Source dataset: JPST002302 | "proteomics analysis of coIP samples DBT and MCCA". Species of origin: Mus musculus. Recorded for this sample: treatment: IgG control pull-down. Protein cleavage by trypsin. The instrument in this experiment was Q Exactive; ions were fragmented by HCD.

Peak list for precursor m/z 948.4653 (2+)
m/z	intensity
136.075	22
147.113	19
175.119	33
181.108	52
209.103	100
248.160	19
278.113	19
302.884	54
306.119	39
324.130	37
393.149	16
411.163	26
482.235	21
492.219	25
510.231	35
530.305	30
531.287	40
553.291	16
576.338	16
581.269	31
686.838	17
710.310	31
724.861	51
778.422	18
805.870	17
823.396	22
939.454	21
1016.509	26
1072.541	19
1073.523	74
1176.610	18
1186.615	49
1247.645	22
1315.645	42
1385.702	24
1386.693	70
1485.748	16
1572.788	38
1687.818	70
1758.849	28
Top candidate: HADSVAELGEQIDNLQ(deam)R
Match confidence: 0.45
Could also be: HADSVAELGEQ(deam)IDNLQR 0.30; HADSVAELGEQIDN(deam)LQR 0.15
The fragments leave the site open.
Measured neutral mass: 1894.916 Da
Fragment matches (first sequence): y1 175.119 | a2 181.108 | b2 209.103 | b3-H2O 306.119 | b3 324.130 | b4-H2O 393.149 | b4 411.163 | a5 482.235 | b5-H2O 492.219 | b5 510.231 | y4 531.287 | b6 581.269 | b7 710.310 | b8 823.396 | precursor-H2O++ 939.454 | y8 1016.509 | y9 1073.523 | y10 1186.615 | y11 1315.645 | y12 1386.693 | y13 1485.748 | y14 1572.788 | y15 1687.818 | y16 1758.849